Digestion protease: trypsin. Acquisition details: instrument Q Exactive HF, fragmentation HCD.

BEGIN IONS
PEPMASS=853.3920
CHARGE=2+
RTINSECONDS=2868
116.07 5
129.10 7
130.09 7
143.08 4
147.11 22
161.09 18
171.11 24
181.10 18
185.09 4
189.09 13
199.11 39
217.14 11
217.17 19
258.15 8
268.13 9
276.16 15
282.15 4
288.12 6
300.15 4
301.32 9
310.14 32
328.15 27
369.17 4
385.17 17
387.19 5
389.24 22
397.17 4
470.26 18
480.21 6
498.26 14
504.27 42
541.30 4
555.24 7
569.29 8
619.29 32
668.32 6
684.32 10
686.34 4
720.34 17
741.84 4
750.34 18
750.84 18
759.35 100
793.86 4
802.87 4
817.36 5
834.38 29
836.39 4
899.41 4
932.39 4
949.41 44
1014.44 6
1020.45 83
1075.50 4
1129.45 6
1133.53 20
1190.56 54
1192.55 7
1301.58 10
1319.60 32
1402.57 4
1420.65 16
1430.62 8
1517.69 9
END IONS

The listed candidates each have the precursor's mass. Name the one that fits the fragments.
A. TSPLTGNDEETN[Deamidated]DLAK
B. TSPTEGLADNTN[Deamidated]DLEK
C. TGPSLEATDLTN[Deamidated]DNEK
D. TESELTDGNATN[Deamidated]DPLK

(B)

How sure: 99%
Peak identities: 759.35 y14(2+); 1020.45 y9; 1190.56 y11; 949.41 y8; 504.27 y4; 199.11 int(PT); 619.29 y5; 310.14 int(PTE-H2O); 1319.60 y12; 834.38 y7; 328.15 int(PTE); 171.11 int(GL); 389.24 y3; 147.11 y1; 1133.53 y10; 161.09 a2; 750.84 y14-NH3(2+); 181.10 int(PT-H2O); 750.34 y14-H2O(2+); 385.17 int(PTEG); 720.34 y6; 1420.65 y13; 276.16 y2; 189.09 b2; 1301.58 y12-H2O; 268.13 b3-H2O; 1517.69 y14; 569.29 int(PTEGLA); 258.15 a3; 1430.62 b14; 130.09 y1-NH3; 555.24 b6-H2O; 129.10 y1-H2O; 668.32 b7-H2O; 288.12 int(TEG); 817.36 y7-NH3; 387.19 b4; 369.17 b4-H2O; 282.15 int(EGL-H2O); 802.87 y15(2+); 300.15 int(EGL); 686.34 b7; 932.39 y8-NH3; 185.09 int(SP); 793.86 y15-H2O(2+)